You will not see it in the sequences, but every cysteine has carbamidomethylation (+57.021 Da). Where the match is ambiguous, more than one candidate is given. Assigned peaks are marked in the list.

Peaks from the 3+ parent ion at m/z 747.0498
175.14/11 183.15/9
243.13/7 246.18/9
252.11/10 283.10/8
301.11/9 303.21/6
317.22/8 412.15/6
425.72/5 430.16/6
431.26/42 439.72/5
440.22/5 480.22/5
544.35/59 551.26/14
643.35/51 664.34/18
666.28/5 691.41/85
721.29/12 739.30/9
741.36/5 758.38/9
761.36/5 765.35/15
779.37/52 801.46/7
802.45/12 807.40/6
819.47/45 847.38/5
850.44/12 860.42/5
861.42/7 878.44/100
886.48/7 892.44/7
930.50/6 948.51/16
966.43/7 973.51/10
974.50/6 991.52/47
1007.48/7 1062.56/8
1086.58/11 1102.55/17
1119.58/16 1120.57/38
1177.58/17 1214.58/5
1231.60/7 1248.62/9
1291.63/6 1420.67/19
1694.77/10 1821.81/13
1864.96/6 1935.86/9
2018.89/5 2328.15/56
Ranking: not identified

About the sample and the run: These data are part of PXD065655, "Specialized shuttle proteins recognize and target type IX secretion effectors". Organism of origin: Flavobacterium johnsoniae. Experimental condition: strain: CJ1827 (streptomycin-resistant derivative of ATCC 17061); material: cell lysate; medium: Casitone Yeast Extract (CYE); extract: anti-GFP co-immunoprecipitation after DSSO cross-linking. The peptides come from proteins digested with trypsin. Mass spectrometer used: Q Exactive Plus. Where isotope peaks gave a fragment's charge, it was converted to its singly charged m/z.